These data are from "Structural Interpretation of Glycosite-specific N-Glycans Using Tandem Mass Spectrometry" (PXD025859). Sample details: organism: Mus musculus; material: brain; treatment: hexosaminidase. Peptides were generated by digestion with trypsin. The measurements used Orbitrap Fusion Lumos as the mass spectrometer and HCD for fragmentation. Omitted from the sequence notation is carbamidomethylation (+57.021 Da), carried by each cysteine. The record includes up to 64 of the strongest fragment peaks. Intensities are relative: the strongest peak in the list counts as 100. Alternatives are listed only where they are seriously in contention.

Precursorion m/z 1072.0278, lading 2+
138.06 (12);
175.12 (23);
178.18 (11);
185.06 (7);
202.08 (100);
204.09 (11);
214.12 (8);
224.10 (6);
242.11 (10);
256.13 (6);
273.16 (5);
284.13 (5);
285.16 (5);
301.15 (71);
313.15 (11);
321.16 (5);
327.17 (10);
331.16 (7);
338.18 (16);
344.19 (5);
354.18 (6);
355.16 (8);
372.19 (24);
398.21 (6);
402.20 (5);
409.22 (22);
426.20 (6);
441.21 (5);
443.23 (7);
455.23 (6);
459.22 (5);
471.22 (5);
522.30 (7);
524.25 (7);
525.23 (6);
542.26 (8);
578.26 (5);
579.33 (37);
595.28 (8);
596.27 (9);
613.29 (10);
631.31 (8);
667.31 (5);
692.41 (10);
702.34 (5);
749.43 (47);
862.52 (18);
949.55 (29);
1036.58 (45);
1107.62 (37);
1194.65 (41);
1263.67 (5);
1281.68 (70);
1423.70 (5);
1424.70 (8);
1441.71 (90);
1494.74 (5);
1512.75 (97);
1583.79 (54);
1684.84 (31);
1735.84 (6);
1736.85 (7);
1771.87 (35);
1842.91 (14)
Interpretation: SNVASTAACSSASSLGLGLAYR
Est. probability: 99%
Formula: C88H147N27O33S
Theoretical neutral mass: 2142.0375 Da
Matched intensity: 87%
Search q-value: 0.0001
Source protein: Alpha-internexin (Ina, P46660)
Ion assignments:
202.08	b2
1512.75	y15
1441.71	y14
301.15	b3
1281.68	y13
1583.79	y16
749.43	y7
1036.58	y10
1194.65	y12
1107.62	y11
579.33	y5
1771.87	y18
1684.84	y17
949.55	y9
372.19	b4
175.12	y1
409.22	y3
862.52	y8
338.18	y2
1842.91	y19
692.41	y6
613.29	b7-H2O
542.26	b6-H2O
355.16	b4-NH3
1424.70	y14-H2O M+1
631.31	b7
214.12	int NV
522.30	y4
331.16	int ASTA
185.06	b2-NH3
354.18	b4-H2O
1423.70	y14-H2O
321.16	y2-NH3
459.22	b5
702.34	b8
273.16	a3
344.19	a4
1494.74	y15-H2O
285.16	int NVA
1263.67	y13-H2O
441.21	b5-H2O
284.13	b3-NH3